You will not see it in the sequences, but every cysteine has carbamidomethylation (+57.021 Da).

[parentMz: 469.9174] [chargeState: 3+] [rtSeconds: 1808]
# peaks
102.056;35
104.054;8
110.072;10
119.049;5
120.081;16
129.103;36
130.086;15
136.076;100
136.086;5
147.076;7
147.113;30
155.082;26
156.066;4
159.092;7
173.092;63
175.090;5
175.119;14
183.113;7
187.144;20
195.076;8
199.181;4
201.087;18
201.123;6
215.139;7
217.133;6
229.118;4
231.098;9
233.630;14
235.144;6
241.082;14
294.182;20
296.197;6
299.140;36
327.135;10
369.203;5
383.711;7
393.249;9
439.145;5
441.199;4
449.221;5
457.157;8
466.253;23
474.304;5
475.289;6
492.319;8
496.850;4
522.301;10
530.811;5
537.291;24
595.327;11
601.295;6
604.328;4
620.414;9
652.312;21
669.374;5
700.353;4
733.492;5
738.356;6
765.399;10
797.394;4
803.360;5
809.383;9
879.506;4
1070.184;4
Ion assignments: 147.11: y1; 294.18: y2; 393.25: y3; 492.32: y4; 620.41: y5; 733.49: y6; 475.29: y8^2; 604.33: y10^2; 201.09: b2; 129.10: y1-H2O; 130.09: y1-NH3; 474.30: y4-H2O; 530.81: y9-H2O^2; 595.33: y10-H2O^2; 173.09: a2; 102.06: immonium E; 120.08: immonium F
Top candidate: AEEEDTIKVVFK
Posterior probability: 99%
PTMs: none | Precursor error: +0.8 ppm | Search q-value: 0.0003 | Source protein: ferroxidase (cp, A0A1S3KL83) | Residues: 497-508 | Protein's organism: Salmo salar

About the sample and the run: Sample species: Salmo salar. Serum diluted in Tris/SDS buffer, reduced with DTT, FASP clean-up, iodoacetamide alkylation, trypsin digestion, C18 StageTip desalting; 60 min C18 nanoLC gradient, Q Exactive data-dependent top-12 HCD, label-free. Sample conditions: material: blood serum. Cleavage enzyme: trypsin. How were the spectra acquired? On Q Exactive, using HCD.